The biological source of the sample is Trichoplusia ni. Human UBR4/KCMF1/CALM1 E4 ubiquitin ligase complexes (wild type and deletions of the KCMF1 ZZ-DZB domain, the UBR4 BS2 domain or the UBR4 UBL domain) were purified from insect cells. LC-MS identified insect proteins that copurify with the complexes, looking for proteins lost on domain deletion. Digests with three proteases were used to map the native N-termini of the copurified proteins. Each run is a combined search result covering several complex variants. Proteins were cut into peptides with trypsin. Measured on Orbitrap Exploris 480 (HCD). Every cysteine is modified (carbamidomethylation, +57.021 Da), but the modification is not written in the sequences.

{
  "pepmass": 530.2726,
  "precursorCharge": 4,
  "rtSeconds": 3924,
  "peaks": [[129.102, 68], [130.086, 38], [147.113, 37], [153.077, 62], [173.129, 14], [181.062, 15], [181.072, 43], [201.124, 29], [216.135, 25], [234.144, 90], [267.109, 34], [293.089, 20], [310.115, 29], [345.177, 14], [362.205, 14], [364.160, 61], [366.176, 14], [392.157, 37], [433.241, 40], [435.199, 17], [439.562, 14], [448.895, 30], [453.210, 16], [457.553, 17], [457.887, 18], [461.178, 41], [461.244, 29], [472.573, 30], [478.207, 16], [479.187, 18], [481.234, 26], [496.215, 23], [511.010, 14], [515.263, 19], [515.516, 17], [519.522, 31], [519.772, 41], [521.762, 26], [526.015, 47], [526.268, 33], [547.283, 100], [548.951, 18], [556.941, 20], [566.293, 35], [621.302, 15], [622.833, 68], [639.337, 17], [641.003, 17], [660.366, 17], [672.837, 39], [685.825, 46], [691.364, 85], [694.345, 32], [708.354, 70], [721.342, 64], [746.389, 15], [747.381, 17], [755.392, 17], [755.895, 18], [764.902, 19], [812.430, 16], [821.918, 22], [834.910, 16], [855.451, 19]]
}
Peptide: (carb)-HEVSLQHLRDEALNAQSK (fairly high)
PTMs: carbamylation on the N-terminus
Mass error: -0.0 ppm
Backbone bonds with an ion: 15 of 17
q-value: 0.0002
Source protein: Nucleoprotein TPR (LOC113495827, A0A7E5VQQ7)
Taxon: Trichoplusia ni
Measured neutral mass: 2117.061 Da
Residues the ladder does not order: R9-E11
Explained peaks: y1-H2O 129.102; y1-NH3 130.086; y1 147.113; a1 153.077; int. SL-CO 173.129; b1 181.072; int. SL 201.124; y2-H2O 216.135; y2 234.144; b2 310.115; y3-NH3 345.177; y3 362.205; y4 433.241; y12³⁺ 461.244; b4-H2O 478.207; b4 496.215; precursor-NH3⁴⁺ 526.015; precursor-NH3⁴⁺ 13C 526.268; y5 547.283; y10²⁺ 566.293; b10-NH3²⁺ 621.302; y11²⁺ 622.833; y6 660.366; b11-NH3²⁺ 685.825; y12²⁺ 691.364; b11²⁺ 694.345; b12-NH3²⁺ 721.342; y13-H2O²⁺ 746.389; y13²⁺ 755.392; y13²⁺ 13C 755.895; b14-NH3²⁺ 834.910; y15²⁺ 855.451